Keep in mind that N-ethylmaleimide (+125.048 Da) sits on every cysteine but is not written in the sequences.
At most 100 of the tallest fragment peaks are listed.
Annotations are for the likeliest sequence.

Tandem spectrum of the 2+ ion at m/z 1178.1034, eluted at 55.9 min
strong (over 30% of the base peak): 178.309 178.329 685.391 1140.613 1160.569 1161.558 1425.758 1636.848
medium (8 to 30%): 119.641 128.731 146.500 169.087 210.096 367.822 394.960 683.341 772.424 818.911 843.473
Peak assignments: 685.391 y7, 772.424 y8, 843.473 y9, 1140.613 y12, 1425.758 y15, 1636.848 y17
Likeliest peptide: TSVVSASSPNPTSPSLASPVVEGGK
Estimated confidence: high
Could also be: none close
Formula: C100H167N27O38
Monoisotopic mass: 2354.1965 Da
Bond coverage: 6 of 24
Stretches of unproven order: T1-S8, P9-N10, P11-S13, P14-L16, P19-K25

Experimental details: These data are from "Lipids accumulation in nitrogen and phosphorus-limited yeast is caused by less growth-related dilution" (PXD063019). Species in the dataset: Yarrowia lipolytica and Rhodotorula toruloides. The sample: strain: IFO0880; material: cells; method: label-free data-dependent acquisition, Orbitrap Fusion Lumos. The proteins underwent trypsin digestion. Peptide fragmentation: HCD.